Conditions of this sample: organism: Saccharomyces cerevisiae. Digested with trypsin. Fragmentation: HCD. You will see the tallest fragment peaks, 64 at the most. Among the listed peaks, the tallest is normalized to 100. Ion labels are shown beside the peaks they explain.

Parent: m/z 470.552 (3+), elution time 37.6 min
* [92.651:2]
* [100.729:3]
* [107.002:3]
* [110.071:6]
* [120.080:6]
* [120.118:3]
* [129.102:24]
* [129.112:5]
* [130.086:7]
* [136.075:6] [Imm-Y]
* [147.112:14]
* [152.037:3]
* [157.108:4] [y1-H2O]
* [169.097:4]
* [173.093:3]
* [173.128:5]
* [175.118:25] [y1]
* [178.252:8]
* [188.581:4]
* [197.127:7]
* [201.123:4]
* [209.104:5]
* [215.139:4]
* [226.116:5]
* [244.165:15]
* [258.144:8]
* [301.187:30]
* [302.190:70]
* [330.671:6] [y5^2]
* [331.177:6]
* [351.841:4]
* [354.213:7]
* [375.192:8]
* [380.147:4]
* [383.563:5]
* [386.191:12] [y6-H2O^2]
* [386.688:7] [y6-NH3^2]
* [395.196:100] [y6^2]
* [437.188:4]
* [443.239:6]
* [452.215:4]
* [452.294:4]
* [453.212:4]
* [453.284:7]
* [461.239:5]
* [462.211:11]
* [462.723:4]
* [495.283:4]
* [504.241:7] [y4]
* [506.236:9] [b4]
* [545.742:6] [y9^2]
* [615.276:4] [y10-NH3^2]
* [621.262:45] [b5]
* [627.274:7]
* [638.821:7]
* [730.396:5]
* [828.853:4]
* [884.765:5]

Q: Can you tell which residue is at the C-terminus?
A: It is arginine (R).

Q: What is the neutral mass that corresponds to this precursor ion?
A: 1408.634 Da, i.e. (m/z − 1.00728) × 3.

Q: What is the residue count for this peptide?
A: It has 11 residues.

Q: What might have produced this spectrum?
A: YRADDEREAER (99%)

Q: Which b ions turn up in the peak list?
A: b4 and b5.